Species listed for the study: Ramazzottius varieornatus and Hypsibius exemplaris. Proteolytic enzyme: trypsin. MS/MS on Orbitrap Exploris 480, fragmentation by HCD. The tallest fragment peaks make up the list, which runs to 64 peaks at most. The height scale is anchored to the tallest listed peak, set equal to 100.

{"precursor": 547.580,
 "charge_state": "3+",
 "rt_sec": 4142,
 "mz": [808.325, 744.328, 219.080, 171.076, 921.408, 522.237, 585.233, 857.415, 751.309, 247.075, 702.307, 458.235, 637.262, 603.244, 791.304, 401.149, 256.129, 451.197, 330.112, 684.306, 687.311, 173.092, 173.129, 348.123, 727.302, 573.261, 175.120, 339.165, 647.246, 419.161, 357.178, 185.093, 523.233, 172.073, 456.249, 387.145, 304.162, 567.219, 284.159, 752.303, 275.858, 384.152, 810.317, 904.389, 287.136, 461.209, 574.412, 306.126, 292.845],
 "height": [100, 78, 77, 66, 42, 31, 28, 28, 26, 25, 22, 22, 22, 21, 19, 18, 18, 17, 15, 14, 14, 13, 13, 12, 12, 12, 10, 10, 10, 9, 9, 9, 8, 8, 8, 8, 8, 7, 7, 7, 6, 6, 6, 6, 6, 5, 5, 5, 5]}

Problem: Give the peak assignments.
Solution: 175.120 [y1], 304.162 [y2], 451.197 [y3], 522.237 [y4], 637.262 [y5], 751.309 [y6], 808.325 [y7], 921.408 [y8], 461.209 [y8(2+)], 247.075 [b2], 348.123 [b3], 419.161 [b4], 287.136 [y2-17], 458.235 [y4-64], 573.261 [y5-64], 687.311 [y6-64], 744.328 [y7-64], 791.304 [y7-17], 857.415 [y8-64], 904.389 [y8-17], 330.112 [b3-18], 401.149 [b4-18], 603.244 [b6-18], 702.307 [b7-18], 219.080 [a2], 172.073 [internal GN], 173.092 [internal TA]

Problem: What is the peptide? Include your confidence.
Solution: DMTATTVLGNDAM(ox)ER
ID confidence: almost certain

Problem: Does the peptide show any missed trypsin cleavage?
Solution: There are none.